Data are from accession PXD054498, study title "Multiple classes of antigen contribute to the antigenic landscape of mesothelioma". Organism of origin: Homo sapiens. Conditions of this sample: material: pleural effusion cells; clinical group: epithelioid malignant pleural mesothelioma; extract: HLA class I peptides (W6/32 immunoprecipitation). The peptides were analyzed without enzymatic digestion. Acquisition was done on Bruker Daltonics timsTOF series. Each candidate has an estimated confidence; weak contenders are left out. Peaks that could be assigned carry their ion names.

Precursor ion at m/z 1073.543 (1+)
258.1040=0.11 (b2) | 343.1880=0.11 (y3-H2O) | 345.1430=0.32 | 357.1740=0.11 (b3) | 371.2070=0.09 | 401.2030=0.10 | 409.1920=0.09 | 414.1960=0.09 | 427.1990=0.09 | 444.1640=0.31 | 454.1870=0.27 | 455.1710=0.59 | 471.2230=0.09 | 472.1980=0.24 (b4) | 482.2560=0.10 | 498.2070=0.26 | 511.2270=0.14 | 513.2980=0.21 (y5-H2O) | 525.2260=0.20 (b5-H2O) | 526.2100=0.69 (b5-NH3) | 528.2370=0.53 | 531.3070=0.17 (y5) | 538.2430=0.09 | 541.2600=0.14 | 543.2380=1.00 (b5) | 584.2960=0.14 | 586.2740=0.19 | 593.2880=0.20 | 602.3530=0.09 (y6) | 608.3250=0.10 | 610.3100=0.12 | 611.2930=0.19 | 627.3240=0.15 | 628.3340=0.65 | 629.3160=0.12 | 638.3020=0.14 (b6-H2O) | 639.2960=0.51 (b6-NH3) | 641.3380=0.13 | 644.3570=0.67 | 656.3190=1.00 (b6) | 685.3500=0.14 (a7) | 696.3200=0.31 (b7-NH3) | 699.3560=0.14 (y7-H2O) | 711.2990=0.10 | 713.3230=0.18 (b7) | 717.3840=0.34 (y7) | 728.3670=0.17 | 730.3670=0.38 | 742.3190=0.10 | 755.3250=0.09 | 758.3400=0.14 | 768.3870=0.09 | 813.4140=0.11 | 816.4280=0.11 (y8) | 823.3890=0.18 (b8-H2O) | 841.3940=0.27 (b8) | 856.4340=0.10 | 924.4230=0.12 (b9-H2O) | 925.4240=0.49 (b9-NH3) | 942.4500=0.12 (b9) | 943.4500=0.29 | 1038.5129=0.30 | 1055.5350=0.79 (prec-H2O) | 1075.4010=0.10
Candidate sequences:
1. QEVDAIGQTL - confident, 99%
Mods: none
Matched intensity: 49%
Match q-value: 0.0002
Organism: Homo sapiens